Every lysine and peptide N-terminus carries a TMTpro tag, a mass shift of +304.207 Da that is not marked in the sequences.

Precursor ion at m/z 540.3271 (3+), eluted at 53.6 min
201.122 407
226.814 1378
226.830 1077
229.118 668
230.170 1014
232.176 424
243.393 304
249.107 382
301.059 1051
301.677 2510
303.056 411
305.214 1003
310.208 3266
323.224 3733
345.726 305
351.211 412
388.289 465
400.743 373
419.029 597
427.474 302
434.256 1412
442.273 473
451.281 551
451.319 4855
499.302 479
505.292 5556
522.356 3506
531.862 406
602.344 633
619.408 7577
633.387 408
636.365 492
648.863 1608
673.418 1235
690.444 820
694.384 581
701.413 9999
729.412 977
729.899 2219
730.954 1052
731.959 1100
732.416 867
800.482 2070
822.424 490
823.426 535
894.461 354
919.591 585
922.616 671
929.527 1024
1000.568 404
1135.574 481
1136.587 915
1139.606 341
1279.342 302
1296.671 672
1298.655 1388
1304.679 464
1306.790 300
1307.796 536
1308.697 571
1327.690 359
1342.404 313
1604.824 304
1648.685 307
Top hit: EAPVVEAPAK
Confidence: 99%
Molecular formula: C61[13C]14H125N13[15N]4O21
Intensity explained: 56%
Residues whose order the peaks leave open: none
Fragment annotation:
701.413 b4
619.408 y3
505.292 b2
451.319 y1
522.356 y2
310.208 y3^2
800.482 b5
434.256 b1
673.418 y4-17
929.527 b6
305.214 tag ion
690.444 y4
229.118 VE internal
602.344 b3
201.122 VE-28 internal
1000.568 b7
345.726 y4^2

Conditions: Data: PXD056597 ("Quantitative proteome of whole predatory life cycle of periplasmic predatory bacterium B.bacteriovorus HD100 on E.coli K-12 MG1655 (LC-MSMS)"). This sample is of Bdellovibrio bacteriovorus HD100 origin. Recorded for this sample: strain: HD100 and K-12 MG1655; material: cell pellet; genotype: wild type; medium: Ca/HEPES buffer. Digest: trypsin. Analysis was carried out on Orbitrap Fusion Lumos.